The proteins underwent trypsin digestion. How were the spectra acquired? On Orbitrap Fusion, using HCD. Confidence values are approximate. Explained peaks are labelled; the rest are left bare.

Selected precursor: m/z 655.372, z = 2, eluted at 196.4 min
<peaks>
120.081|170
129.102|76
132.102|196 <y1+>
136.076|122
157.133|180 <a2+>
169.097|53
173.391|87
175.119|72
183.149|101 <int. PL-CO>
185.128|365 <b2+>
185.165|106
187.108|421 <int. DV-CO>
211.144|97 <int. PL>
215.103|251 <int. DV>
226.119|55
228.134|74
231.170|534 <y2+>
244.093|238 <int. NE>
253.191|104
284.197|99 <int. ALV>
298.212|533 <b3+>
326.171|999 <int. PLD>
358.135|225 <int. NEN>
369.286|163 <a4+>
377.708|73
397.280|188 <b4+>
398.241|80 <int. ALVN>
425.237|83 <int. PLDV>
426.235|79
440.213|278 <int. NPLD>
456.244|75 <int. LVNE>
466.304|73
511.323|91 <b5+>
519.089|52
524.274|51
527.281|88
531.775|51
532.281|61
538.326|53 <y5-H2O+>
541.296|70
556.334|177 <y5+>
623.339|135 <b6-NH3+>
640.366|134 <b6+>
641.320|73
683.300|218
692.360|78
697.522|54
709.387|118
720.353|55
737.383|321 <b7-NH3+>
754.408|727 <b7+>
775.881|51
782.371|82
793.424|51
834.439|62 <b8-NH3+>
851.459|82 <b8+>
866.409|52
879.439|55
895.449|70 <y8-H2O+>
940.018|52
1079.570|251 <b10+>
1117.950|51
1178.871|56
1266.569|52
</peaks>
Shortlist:
- LALVNENPLDVL (0.99)
Matched intensity: 73% | Backbone bonds with an ion: 9 of 11 | Termini: one end was not made by the enzyme | Order not fixed by the main ion series: L1-A2, L9-D10